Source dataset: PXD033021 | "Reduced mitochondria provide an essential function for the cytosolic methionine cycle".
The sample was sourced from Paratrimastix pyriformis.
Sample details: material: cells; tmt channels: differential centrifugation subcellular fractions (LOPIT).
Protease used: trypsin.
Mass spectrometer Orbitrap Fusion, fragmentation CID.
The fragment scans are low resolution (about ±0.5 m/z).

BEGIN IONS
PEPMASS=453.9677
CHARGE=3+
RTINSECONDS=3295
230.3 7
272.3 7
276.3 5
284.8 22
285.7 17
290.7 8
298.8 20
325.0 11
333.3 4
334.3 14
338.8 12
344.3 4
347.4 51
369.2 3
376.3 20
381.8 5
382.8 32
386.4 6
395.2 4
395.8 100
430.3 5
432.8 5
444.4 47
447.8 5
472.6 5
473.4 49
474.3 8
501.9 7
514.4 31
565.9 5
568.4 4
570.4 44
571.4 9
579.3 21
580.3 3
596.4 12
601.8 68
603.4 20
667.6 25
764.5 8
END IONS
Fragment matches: y1 at 376.3 | y2 at 473.4 | y3 at 570.4 | y4++ at 334.3 | y5 at 764.5 | y5++ at 382.8 | b1 at 386.4 | b3 at 596.4 | b3++ at 298.8 | b4++ at 347.4 | b5++ at 395.8 | b6++ at 444.4 | b3-NH3 at 579.3 | a3 at 568.4 | y2 isotope at 474.3 | y3 isotope at 571.4 | b3-NH3 isotope at 580.3
Putative peptide: (+229.16)-RPLPPPPK(+229.16) 99%
Formula: C59[13C]8H112N14[15N]2O13 | Calculated monoisotopic mass: 1358.8804 Da | Matched intensity: 61% | Bond coverage: 6 of 7 | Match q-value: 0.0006 | Protein match: Translation initiation factor 4E (PAPYR_155, A0ABQ8UZE5) | Species: Paratrimastix pyriformis